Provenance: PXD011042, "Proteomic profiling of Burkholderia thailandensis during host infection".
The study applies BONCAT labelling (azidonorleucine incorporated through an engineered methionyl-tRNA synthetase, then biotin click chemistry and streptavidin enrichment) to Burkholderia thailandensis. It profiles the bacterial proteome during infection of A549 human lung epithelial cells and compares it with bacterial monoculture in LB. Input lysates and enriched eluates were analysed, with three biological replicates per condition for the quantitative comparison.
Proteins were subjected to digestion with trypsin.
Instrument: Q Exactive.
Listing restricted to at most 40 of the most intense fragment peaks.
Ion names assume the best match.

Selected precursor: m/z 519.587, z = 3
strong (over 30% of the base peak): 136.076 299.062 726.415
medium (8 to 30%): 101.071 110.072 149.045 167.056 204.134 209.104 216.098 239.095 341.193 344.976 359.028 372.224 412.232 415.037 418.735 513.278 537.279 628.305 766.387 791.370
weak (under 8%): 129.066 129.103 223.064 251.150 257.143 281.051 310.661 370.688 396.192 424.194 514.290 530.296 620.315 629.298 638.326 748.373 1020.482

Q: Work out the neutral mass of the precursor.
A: Multiplying (m/z − 1.00728) by 3 gives a neutral mass of 1555.739 Da.

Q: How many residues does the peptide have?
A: Length: 14 residues.

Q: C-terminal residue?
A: Lysine [K].

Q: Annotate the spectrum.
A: 204.134 y2; 341.193 y3; 412.232 y4; 513.278 y5; 257.143 y5++; 628.305 y6; 791.370 y7; 396.192 y7++; 1020.482 y9; 216.098 b2; 424.194 b4; 537.279 b5; 638.326 b6; 766.387 b7; 129.103 y1-H2O; 620.315 b6-H2O; 310.661 b6-H2O++; 748.373 b7-H2O; 209.104 int(AH); 251.150 int(HL); 101.071 immonium Q; 110.072 immonium H; 136.076 immonium Y

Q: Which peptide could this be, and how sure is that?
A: TNAHLTQYDTAHGK (confidence 0.99)